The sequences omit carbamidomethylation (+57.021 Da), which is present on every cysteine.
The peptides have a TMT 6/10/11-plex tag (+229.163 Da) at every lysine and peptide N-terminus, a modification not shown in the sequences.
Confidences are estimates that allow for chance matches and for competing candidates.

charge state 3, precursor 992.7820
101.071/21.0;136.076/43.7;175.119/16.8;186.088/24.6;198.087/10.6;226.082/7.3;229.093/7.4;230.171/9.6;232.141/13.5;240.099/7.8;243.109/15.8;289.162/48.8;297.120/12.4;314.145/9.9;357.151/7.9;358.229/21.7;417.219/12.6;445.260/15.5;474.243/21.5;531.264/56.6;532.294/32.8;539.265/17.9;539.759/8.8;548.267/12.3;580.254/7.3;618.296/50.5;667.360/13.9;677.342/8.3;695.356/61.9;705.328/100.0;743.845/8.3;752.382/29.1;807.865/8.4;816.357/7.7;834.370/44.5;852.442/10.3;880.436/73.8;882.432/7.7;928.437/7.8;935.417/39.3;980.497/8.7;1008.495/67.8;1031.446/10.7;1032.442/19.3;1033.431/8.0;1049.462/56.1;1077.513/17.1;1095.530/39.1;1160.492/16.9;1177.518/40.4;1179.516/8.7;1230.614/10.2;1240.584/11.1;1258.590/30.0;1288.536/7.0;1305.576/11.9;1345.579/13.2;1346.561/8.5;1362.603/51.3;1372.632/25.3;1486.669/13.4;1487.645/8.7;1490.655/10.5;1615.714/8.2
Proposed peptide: QSSYGQQSYNNQGQQNTESSGGQGGR - 99%
PTMs: only the fixed ones | Calculated monoisotopic mass: 2975.3193 Da | Precursor error: +1.6 ppm | Bond coverage: 25 of 25 | Neutral mass: 2975.324 Da | Order not fixed by the main ion series: none
Peak identities:
m/z 175.119: y1+
m/z 232.141: y2+
m/z 289.162: y3+
m/z 417.219: y4+
m/z 474.243: y5+
m/z 531.264: y6+
m/z 618.296: y7+
m/z 705.328: y8+
m/z 834.370: y9+
m/z 935.417: y10+
m/z 1049.462: y11+
m/z 1177.518: y12+
m/z 1305.576: y13+
m/z 1362.603: y14+
m/z 1490.655: y15+
m/z 358.229: b1+
m/z 445.260: b2+
m/z 532.294: b3+
m/z 695.356: b4+
m/z 752.382: b5+
m/z 880.436: b6+
m/z 1008.495: b7+
m/z 1095.530: b8+
m/z 1258.590: b9+
m/z 1372.632: b10+
m/z 1486.669: b11+
m/z 816.357: y9-H2O+
m/z 1031.446: y11-H2O+
m/z 1032.442: y11-NH3+
m/z 1160.492: y12-NH3+
m/z 580.254: y12-H2O++
m/z 1345.579: y14-NH3+
m/z 677.342: b4-H2O+
m/z 1077.513: b8-H2O+
m/z 1240.584: b9-H2O+
m/z 667.360: a4+
m/z 852.442: a6+
m/z 980.497: a7+
m/z 186.088: int GQ
m/z 229.093: int NN
m/z 243.109: int NQ
m/z 314.145: int GQQ
m/z 357.151: int NNQ
m/z 101.071: Q immonium
m/z 136.076: Y immonium
m/z 230.171: cleaved tag

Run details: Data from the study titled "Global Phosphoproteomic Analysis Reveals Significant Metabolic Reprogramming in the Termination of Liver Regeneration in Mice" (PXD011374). Taxonomy: Mus musculus. Conditions of this sample: material: liver; extract: phosphopeptides (IMAC enrichment). Proteins were cut into peptides with trypsin. For these measurements the instrument was Q Exactive Plus and fragmentation was done by HCD.